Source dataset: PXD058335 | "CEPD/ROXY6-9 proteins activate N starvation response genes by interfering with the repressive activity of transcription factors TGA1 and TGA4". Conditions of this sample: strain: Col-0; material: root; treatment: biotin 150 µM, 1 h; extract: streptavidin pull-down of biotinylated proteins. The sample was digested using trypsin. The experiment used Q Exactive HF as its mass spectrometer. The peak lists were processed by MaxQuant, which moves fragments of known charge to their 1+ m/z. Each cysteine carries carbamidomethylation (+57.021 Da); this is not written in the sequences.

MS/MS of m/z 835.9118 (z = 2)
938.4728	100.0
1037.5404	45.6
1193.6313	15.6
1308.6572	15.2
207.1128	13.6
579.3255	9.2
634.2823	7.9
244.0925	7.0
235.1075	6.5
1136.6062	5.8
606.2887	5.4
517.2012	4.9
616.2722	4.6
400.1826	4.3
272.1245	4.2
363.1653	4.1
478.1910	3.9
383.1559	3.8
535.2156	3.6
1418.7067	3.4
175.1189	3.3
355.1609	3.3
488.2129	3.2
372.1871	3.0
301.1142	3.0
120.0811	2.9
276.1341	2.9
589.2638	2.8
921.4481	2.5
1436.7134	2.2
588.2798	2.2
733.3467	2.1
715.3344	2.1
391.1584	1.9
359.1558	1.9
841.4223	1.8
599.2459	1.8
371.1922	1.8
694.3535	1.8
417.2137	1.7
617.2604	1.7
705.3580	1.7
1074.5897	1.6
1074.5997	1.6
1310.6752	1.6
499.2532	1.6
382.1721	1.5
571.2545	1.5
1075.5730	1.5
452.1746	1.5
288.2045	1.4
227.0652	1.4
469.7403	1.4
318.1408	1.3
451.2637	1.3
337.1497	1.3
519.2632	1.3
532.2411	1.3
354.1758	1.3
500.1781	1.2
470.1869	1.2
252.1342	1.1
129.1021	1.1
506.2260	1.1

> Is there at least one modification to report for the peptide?
Modifications to report: none.

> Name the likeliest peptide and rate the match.
SFQDGVVPFDQYLR
Confidence in the match: 99%
Alternative assignments: none in contention

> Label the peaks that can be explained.
120.0811 = imm. F; 175.1189 = y1; 207.1128 = a2; 235.1075 = b2; 244.0925 = internal QD; 272.1245 = internal DGV; 276.1341 = internal FQ; 288.2045 = y2; 301.1142 = internal QDG; 363.1653 = b3; 371.1922 = internal DGVV; 391.1584 = internal FQD; 400.1826 = internal QDGV; 451.2637 = y3; 469.7403 = y7++; 478.1910 = b4; 488.2129 = internal PFDQ; 517.2012 = b5-H2O; 535.2156 = b5; 579.3255 = y4; 606.2887 = a6; 616.2722 = b6-H2O; 617.2604 = b6-NH3; 634.2823 = b6; 694.3535 = y5; 705.3580 = a7; 715.3344 = b7-H2O; 733.3467 = b7; 841.4223 = y6; 921.4481 = y7-NH3; 938.4728 = y7; 1037.5404 = y8; 1136.6062 = y9; 1193.6313 = y10; 1308.6572 = y11; 1418.7067 = y12-H2O; 1436.7134 = y12

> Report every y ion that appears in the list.
y1, y2, y3, y4, y5, y6, y7, y8, y9, y10, y11 and y12.

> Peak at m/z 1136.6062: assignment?
The identity of the m/z 1136.6062 peak is y9: the last 9 residues (VVPFDQYLR), charge 1+.

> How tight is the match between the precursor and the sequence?
Compared with the calculated m/z (835.9123), the error amounts to -0.6 ppm.